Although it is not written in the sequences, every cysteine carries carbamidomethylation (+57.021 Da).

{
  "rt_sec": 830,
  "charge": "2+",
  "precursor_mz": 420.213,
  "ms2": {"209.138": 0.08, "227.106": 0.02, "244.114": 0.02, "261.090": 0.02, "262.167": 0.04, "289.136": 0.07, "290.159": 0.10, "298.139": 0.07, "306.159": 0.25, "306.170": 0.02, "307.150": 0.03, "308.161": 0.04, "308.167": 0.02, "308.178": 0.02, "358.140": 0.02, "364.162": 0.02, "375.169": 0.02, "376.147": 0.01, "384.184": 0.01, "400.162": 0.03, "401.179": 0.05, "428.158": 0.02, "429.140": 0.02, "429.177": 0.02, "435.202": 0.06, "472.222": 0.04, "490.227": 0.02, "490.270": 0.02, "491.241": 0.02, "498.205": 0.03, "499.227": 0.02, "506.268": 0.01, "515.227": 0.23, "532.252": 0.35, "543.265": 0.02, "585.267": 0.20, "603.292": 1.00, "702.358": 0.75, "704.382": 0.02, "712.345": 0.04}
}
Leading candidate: HVAPEMR
Conf.: very strong
Modified residues: none; Elemental formula: C35H58N12O10S; Explained intensity: 79%; Cleavages seen: 5 of 6; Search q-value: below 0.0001; Species: Caulobacter vibrioides
Labelled peaks:
603.292	y5
702.358	y6
532.252	y4
306.159	y2
515.227	y4-NH3
290.159	b3-H2O
209.138	a2
298.139	int APE
289.136	y2-NH3
435.202	y3
308.167	b3
261.090	int EM
358.140	int PEM
429.177	int APEM

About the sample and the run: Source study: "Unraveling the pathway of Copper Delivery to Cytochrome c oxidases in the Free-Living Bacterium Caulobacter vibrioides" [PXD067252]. The sample originates from Caulobacter vibrioides NA1000. Sample details: strain: NA1000; material: whole cells. Protease: trypsin. Acquired on timsTOF Pro.